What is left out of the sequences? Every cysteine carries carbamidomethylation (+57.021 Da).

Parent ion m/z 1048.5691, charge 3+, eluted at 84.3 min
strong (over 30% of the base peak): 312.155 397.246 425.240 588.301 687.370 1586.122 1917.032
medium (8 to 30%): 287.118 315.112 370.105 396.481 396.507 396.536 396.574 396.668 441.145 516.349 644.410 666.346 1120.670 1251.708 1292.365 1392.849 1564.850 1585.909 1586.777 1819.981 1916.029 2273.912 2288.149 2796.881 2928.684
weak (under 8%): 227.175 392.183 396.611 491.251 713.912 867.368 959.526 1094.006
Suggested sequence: IIPVDIYVPGCPPSAEALMYSILQLQKK
Match probability: 0.90
Next best: none
Modified residues: only the fixed ones
Molecular formula: C145H235N33O40S2
Calculated mass: 3142.6811 Da
Bonds covered: 8 of 27
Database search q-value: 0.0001
Protein: Putative nadh-plastoquinone oxidoreductase (G4V5Q1)
Species: Schistosoma mansoni
Residues the ladder does not order: P3-C11, P13-A15, E16-L18, Y20-L23, L25-K28
What each peak is:
227.175	b2+
312.155	int PVD
315.112	int PGC
392.183	int DIY
425.240	int IPVD
491.251	int VDIY
516.349	y4+
588.301	int PVDIY
644.410	y5+
687.370	int PVDIYV
1120.670	y9+
1251.708	y10+
1564.850	y13+
1819.981	y16+
1917.032	y17+

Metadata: The sample originates from Schistosoma mansoni. The sample: material: esophageal fragment; time: adult, 45 days after mouse infection. Protease: trypsin.